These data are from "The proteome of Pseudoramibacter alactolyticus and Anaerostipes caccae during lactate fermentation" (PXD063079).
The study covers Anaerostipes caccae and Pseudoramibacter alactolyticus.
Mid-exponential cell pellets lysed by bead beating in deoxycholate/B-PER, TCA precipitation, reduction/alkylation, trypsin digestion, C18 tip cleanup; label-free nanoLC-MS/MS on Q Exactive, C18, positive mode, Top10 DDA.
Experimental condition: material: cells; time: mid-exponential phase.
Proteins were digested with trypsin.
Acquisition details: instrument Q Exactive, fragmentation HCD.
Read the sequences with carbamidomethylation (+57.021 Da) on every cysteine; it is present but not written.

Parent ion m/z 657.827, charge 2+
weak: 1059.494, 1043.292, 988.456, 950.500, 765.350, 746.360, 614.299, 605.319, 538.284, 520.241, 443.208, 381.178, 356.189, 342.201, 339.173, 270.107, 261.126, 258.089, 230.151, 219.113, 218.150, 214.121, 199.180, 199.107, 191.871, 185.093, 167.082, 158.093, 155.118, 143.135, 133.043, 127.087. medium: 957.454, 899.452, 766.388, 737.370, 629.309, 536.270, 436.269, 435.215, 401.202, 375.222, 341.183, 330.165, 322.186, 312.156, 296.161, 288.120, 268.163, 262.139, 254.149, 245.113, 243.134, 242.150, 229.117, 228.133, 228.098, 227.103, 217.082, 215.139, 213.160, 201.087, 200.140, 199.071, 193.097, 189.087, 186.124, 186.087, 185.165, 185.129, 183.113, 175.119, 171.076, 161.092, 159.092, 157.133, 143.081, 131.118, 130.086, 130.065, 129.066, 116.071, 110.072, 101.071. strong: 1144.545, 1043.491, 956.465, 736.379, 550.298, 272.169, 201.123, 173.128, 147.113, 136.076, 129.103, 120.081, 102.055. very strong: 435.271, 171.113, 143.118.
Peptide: AVTSGYWN(deam)LFR
Confidence: almost certain, 99%
Other contenders: none
Calculated monoisotopic mass: 1313.6404 Da; Explained intensity: 53%; Bonds covered: 9 of 10; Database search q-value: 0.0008; Neutral mass: 1313.639 Da
Explained peaks: 175.119 y1 | 322.186 y2 | 435.271 y3 | 550.298 y4 | 736.379 y5 | 899.452 y6 | 956.465 y7 | 1043.491 y8 | 1144.545 y9 | 171.113 b2 | 765.350 b7 | 158.093 y1-NH3 | 254.149 b3-H2O | 341.183 b4-H2O | 143.118 a2 | 161.092 internal-TS-CO | 171.076 internal-TS-H2O | 173.128 internal-VT-CO | 183.113 internal-VT-H2O | 189.087 internal-TS | 201.123 internal-VT | 229.117 internal-N(deam)L | 120.081 imm F | 136.076 imm Y | 159.092 imm W